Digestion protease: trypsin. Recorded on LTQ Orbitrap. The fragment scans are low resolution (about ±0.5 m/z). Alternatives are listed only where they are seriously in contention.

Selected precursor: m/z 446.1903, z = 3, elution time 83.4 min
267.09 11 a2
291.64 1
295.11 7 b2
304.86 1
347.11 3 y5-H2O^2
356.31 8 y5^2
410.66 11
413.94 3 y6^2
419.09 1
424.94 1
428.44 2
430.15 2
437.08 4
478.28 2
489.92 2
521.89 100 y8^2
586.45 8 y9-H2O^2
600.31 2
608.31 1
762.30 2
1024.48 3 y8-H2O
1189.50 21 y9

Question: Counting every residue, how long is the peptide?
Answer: Residue count: 10.

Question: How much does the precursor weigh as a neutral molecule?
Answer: The expression (m/z − 1.00728) × 3 evaluates to 1335.549 Da.

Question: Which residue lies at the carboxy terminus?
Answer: That is lysine (K).

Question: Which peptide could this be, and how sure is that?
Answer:
  FFSEDEC[+57.0215]M[+15.9949]KK	very strong, 99%